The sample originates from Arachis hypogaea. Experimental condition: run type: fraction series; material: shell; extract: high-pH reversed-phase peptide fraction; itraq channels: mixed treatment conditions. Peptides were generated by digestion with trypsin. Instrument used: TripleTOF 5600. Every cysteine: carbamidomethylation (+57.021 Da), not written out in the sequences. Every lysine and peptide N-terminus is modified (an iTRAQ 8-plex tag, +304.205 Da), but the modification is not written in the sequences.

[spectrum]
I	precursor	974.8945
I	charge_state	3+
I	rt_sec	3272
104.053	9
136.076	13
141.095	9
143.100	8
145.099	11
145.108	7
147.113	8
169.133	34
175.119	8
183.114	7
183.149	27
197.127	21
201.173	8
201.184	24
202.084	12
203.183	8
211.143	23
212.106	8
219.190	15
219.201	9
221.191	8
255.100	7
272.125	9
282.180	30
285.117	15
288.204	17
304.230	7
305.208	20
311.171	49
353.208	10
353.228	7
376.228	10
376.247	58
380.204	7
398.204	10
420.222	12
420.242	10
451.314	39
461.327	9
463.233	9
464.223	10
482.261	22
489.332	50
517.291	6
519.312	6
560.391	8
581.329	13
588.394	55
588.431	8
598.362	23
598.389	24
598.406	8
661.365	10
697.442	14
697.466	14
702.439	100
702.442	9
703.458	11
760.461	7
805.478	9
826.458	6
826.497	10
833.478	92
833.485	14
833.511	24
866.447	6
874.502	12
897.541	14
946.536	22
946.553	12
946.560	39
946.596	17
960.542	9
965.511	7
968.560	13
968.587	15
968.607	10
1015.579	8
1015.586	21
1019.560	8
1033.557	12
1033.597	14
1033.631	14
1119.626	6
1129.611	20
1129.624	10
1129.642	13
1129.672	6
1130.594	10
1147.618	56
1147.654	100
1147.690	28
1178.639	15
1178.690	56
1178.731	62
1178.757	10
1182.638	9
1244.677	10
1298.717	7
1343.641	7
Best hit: ALVNMISNPVNSTVPIAAEVFK 99%
Modified residues: only the fixed ones
Chemical formula: C118[13C]14H220N32[15N]2O37S
Precursor error: +3.7 ppm
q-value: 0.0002
Identified fragments:
y1+ +K: 451.314
y2+ +F: 598.389
y3+ +V: 697.466
y4+ +E: 826.497
y5+ +A: 897.541
y6+ +A: 968.560
y8+ +PI: 1178.690
b1+ +A: 376.247
b2+ +L: 489.332
b3+ +V: 588.394
b4+ +N: 702.442
b5+ +M: 833.485
b6+ +I: 946.560
b7+ +S: 1033.597
b8+ +N: 1147.654
b9+ +P: 1244.677
b7-H2O+: 1015.586
b8-H2O+: 1129.642
int(AAE): 272.125
int(PIA): 282.180
int(NPV): 311.171
int(SNPV): 398.204
int(PIAAE): 482.261
int(PIAAEV): 581.329
imm. M: 104.053
cleaved tag: 305.208